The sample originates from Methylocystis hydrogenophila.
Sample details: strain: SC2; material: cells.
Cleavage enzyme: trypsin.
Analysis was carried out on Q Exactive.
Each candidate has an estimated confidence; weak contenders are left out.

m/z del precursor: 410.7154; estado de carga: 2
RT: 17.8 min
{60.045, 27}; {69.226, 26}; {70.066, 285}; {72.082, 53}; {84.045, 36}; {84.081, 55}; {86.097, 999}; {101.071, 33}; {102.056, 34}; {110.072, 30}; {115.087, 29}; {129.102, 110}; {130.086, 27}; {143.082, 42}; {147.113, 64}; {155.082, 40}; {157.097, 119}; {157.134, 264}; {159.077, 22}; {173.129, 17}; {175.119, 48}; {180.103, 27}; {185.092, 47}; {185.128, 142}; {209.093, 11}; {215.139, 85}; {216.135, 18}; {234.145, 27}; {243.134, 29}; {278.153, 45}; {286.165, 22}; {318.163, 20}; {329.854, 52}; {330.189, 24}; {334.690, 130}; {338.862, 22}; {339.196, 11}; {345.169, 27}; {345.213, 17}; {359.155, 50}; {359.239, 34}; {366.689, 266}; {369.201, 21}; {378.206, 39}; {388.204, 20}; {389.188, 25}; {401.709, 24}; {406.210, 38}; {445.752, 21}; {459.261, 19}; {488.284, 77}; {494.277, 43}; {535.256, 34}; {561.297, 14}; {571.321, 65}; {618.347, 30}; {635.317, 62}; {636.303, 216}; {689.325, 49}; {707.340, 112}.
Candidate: LATEQMK, confident, 99%
Mods: none
Theoretical neutral mass: 819.4160 Da
Share of listed intensity explained: 55%
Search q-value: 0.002
Peak annotations: 147.113 [y1 +K] | 278.153 [y2 +M] | 406.210 [y3 +Q] | 535.256 [y4 +E] | 636.303 [y5 +T] | 707.340 [y6 +A] | 185.128 [b2 +LA] | 129.102 [y1-18] | 130.086 [y1-17] | 388.204 [y3-18] | 389.188 [y3-17] | 689.325 [y6-18] | 345.169 [y6-18^2] | 157.134 [a2] | 401.709 [precursor-18^2] | 359.155 [int(TEQ)] | 84.045 [immonium E-18] | 84.081 [immonium K-17] | 86.097 [immonium L/I] | 101.071 [immonium Q] | 102.056 [immonium E]